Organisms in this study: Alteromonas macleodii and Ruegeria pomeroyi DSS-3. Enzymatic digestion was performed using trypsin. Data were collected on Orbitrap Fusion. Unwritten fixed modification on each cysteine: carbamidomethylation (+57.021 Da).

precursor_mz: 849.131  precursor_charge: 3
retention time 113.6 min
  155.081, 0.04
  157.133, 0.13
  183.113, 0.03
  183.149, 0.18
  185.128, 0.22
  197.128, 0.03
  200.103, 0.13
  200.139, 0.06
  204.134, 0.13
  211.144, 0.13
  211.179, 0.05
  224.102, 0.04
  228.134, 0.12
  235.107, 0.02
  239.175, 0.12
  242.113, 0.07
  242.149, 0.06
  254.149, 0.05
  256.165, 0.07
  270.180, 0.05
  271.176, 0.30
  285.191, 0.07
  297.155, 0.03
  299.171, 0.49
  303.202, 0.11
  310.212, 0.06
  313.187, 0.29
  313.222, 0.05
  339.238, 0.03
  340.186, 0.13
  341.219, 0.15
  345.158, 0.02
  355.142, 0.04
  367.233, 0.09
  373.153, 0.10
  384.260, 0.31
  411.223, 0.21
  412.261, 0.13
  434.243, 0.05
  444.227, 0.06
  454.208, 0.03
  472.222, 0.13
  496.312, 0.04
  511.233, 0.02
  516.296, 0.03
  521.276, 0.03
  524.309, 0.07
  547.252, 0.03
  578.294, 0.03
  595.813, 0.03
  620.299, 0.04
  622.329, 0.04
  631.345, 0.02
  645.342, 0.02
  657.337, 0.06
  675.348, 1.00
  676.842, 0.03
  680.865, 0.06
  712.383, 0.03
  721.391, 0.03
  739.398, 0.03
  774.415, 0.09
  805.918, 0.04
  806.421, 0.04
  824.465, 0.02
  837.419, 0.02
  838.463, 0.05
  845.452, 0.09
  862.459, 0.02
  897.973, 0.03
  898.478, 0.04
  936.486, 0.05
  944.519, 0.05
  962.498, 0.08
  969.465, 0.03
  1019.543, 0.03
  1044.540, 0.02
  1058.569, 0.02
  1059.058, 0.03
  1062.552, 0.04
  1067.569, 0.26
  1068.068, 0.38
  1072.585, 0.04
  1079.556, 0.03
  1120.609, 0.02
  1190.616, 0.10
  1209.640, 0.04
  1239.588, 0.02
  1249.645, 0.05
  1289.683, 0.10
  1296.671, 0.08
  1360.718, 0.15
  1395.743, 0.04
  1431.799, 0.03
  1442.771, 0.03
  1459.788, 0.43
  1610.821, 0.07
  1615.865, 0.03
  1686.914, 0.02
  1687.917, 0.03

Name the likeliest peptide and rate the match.
  IAAGVPIEAISQVSHQVAVPGSMVGK: near certain, 99%

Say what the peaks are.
{"157.133": "a2", "185.128": "b2", "200.103": "int. AAG", "204.134": "y2", "224.102": "int. PGS-H2O", "228.134": "int. AGV", "242.113": "int. PGS", "254.149": "int. GVP", "256.165": "b3", "270.180": "int. VAV", "285.191": "y3-H2O", "299.171": "int. QVA", "303.202": "y3", "310.212": "int. VPI", "313.187": "b4", "340.186": "int. PIE", "367.233": "int. GVPI", "373.153": "int. PGSM", "411.223": "int. PIEA", "434.243": "y4", "472.222": "int. PGSMV", "521.276": "y5", "524.309": "int. PIEAI", "578.294": "y6", "657.337": "y7-H2O", "675.348": "y7", "774.415": "y8", "805.918": "y16²⁺", "806.421": "y16²⁺ isotope", "845.452": "y9", "862.459": "y17²⁺", "897.973": "y18²⁺", "898.478": "y18²⁺ isotope", "944.519": "y10", "962.498": "y19²⁺", "1058.569": "y21-H2O²⁺", "1059.058": "y21-NH3²⁺", "1067.569": "y21²⁺", "1068.068": "y21²⁺ isotope", "1072.585": "y11", "1209.640": "y12", "1296.671": "y13", "1395.743": "y14", "1610.821": "y16"}

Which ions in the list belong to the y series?
y2, y3, y4, y5, y6, y7, y8, y9, y10, y11, y12, y13, y14, y16, y17, y18, y19 and y21.

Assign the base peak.
mz=675.348; ion=y7; description=the last 7 residues (PGSMVGK), charge 1+

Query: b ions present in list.
b2, b3 and b4.